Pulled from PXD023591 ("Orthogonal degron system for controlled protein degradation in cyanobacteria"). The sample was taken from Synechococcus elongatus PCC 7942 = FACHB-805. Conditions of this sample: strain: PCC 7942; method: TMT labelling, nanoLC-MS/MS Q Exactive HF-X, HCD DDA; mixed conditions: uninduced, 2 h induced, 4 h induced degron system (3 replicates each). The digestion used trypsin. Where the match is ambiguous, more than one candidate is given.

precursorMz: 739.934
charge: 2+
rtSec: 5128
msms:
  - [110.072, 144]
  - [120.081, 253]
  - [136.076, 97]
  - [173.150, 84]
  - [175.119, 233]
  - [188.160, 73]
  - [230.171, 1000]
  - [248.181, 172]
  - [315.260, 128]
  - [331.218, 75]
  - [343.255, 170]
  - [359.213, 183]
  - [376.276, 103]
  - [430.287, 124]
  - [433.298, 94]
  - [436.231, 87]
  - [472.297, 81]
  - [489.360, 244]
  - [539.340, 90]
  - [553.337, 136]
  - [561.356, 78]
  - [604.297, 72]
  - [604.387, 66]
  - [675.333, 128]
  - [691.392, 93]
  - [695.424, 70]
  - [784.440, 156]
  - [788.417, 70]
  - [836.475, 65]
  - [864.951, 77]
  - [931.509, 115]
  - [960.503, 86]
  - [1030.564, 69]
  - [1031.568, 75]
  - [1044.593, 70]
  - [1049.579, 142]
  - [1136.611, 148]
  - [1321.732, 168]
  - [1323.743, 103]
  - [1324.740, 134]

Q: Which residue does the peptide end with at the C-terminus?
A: Arginine (R).

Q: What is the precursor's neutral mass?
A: Result 1477.853 Da; calc: (m/z − 1.00728) × 2.

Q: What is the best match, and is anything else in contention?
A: {"[+229.1629]-LSPQEFLIFR": 0.99}

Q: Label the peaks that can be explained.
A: 120.081 = Imm-F, 175.119 = y1, 230.171 = tag ion, 315.260 = a1, 343.255 = b1, 430.287 = b2, 695.424 = y5, 784.440 = b5, 931.509 = b6, 1031.568 = y8-H2O, 1044.593 = b7, 1049.579 = y8, 1136.611 = y9

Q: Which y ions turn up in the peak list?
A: y1, y5, y8 and y9.

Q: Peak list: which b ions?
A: b1, b2, b5, b6 and b7.

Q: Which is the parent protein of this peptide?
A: Deoxycytidine triphosphate deaminase (Synpcc7942_1900, Q31LY9), residues 47 to 56.

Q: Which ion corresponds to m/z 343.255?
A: Identity of m/z 343.255: b1 - the first residue (L), charge 1+.